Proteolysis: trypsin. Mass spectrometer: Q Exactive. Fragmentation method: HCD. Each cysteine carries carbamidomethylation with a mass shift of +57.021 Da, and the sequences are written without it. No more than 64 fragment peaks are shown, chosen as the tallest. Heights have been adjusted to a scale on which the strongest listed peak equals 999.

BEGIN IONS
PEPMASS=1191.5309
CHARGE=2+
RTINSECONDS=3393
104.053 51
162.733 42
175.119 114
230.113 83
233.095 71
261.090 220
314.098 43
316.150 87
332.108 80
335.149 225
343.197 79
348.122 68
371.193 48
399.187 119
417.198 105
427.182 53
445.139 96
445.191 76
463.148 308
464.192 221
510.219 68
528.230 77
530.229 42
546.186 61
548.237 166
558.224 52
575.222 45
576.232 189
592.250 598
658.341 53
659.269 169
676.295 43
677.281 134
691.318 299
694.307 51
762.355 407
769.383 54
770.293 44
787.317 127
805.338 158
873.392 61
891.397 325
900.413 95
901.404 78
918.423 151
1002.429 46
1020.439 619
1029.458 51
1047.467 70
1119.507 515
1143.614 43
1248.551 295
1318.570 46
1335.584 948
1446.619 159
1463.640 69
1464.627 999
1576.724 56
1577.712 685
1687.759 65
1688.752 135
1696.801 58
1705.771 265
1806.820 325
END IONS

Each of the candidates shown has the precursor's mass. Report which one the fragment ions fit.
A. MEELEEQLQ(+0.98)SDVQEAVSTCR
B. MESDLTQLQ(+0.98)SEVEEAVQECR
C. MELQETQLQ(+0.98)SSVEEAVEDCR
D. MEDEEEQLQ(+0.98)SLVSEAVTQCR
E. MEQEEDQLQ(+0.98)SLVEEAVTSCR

Candidate B: MESDLTQLQ(+0.98)SEVEEAVQECR. Per candidate, the matched b and y ions number 4 for A, 23 for B, 3 for C, 3 for D and 3 for E.

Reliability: 99%
Assigned peaks:
| m/z | ion |
|---|---|
| 104.053 | imm. M |
| 175.119 | y1 |
| 230.113 | int TQ |
| 233.095 | a2 |
| 261.090 | b2 |
| 314.098 | int ESD-H2O |
| 316.150 | int SDL |
| 332.108 | int ESD |
| 335.149 | y2 |
| 343.197 | int LTQ |
| 348.122 | b3 |
| 371.193 | int QLQ(+0.98) |
| 417.198 | int SDLT |
| 445.139 | b4-H2O |
| 445.191 | int ESDL |
| 463.148 | b4 |
| 464.192 | y3 |
| 548.237 | a5 |
| 558.224 | b5-H2O |
| 575.222 | y4-NH3 |
| 576.232 | b5 |
| 592.250 | y4 |
| 659.269 | b6-H2O |
| 677.281 | b6 |
| 691.318 | y5 |
| 762.355 | y6 |
| 805.338 | b7 |
| 873.392 | y7-H2O |
| 891.397 | y7 |
| 900.413 | b8-H2O |
| 901.404 | b8-NH3 |
| 918.423 | b8 |
| 1002.429 | y8-H2O |
| 1020.439 | y8 |
| 1029.458 | b9-H2O |
| 1047.467 | b9 |
| 1119.507 | y9 |
| 1248.551 | y10 |
| 1335.584 | y11 |
| 1446.619 | y12-H2O |
| 1464.627 | y12 |
| 1577.712 | y13 |
| 1687.759 | y14-H2O |
| 1688.752 | y14-NH3 |
| 1705.771 | y14 |
| 1806.820 | y15 |